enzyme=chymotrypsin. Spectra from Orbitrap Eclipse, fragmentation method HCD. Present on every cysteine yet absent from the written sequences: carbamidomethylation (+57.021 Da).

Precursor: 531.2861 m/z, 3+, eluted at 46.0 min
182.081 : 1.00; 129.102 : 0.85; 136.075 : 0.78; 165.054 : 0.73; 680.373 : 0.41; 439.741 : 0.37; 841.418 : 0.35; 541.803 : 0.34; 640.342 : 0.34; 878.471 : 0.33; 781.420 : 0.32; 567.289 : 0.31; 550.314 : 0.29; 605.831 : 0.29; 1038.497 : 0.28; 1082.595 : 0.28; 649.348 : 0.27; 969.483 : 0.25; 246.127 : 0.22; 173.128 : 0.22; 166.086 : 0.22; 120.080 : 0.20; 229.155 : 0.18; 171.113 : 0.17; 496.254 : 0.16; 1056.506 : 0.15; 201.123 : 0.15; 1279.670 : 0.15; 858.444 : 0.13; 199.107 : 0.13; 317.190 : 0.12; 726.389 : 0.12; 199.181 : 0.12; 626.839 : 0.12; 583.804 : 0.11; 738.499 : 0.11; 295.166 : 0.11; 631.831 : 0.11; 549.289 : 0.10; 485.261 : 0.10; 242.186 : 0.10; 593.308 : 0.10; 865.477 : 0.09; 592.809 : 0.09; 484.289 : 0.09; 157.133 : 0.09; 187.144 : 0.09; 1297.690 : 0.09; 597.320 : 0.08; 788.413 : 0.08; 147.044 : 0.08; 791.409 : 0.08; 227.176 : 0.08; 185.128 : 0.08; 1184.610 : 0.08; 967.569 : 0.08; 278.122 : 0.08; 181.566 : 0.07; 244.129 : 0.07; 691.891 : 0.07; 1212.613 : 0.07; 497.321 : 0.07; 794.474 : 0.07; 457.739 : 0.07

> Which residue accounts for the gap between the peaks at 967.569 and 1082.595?
Spacing 115.026 -> aspartate (D), residue mass 115.027.

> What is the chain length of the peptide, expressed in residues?
A total of 14 residues.

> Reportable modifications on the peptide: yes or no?
No.

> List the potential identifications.
IKGGRIINDDQSLY, secure

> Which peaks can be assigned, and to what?
ion	m/z
immonium Y	136.08
y1+	182.08
b2+	242.19
y2+	295.17
b9++	484.29
internal RIIN	497.32
b10++	541.80
b11-NH3++	597.32
b11++	605.83
b12-H2O++	640.34
b12++	649.35
b7+	738.50
b9+	967.57
b10+	1082.60
b12-H2O+	1279.67
b12+	1297.69

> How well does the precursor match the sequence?
The calculated m/z comes out at 531.2861, for an error of -0.1 ppm.

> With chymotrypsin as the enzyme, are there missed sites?
After L13; 1 in total.